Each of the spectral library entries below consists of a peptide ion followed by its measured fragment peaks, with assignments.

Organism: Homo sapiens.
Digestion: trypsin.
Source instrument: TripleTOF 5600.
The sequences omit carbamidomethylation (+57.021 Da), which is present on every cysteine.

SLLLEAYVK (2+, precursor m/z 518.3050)
86.093 29
120.073 9
136.071 6
173.126 53 a2
175.115 9
187.140 8
199.178 11
201.084 7
201.121 48 b2
227.174 8
228.124 8
235.106 6
242.144 8
314.173 12 LEA internal
314.207 13 b3
316.147 9
328.110 10
330.172 7
335.149 8
356.225 6
364.144 8
364.161 9
395.211 8
401.240 8
409.242 10 y3
412.260 7
416.266 13
427.254 6 LLEA internal
429.225 11
449.241 6
477.229 7
480.288 13 y4
495.194 6
529.339 16
542.319 10
562.319 6
566.206 17
566.231 9
582.358 8
591.318 7 y5-H2O
609.304 9
609.328 22 y5
609.351 10 b6-H2O
658.368 10
658.399 16
677.272 11
684.397 6
694.280 15
694.296 13
712.427 8
722.394 31
722.412 33 y6
722.429 35
750.337 6
769.416 8
786.441 7
787.440 7
835.463 14
835.501 100 y7
841.374 7
881.320 7
898.382 8
899.351 7
1011.469 8
Probability: 99%